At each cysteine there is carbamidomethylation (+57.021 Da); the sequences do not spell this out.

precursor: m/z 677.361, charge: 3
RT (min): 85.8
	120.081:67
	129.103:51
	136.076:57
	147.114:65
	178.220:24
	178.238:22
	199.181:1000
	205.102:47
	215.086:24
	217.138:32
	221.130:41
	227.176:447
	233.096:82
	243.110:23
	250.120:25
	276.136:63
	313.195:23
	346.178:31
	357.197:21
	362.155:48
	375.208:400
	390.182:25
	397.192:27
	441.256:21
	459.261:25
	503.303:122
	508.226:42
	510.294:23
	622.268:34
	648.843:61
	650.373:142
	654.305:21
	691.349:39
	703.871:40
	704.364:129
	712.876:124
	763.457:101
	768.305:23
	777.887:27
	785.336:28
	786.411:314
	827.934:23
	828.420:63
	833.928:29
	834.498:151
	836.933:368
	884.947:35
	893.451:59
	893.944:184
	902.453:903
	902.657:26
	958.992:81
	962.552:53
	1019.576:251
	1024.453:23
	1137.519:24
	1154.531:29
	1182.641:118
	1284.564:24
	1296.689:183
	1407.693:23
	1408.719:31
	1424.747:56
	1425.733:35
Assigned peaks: a2 199.181, y15^2 902.453, b2 227.176, y3 375.208, y14^2 836.933, y13^2 786.411, y9 1019.576, y15-NH3^2 893.944, y11 1296.689, y7 834.498, y5 650.373, y12-NH3^2 704.364, y12^2 712.876, y4 503.303, y10 1182.641, y6 763.457, int MT 233.096, y16^2 958.992, imm. F 120.081, y1 147.114, int FQ 276.136, y11^2 648.843, y15-H2O^2 893.451, imm. Y 136.076, y12 1424.747, y8 962.552, y1-H2O 129.103, int MT-CO 205.102, int MTFQ 508.226, int IMT 346.178, int FQN 390.182, b4 459.261, int MT-H2O 215.086, int QN 243.110, y14-H2O^2 827.934, y9^2 510.294, b4-H2O 441.256, y3-H2O 357.197
Top hit: LIMTFQNYGQALFKPMK
ID confidence: almost certain, 99%
Modified residues: none
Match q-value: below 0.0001
From protein: Extracellular serine/threonine protein kinase FAM20C (Fam20c, Q5MJS3)
Protein positions: 267-283
Species: Mus musculus
Order taken from the database: P15-M16

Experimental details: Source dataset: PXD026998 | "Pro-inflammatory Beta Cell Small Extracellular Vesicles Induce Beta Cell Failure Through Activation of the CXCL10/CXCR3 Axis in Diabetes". Sample species: Mus musculus. Protease used: trypsin. MS/MS on Orbitrap Fusion Lumos, fragmentation by HCD.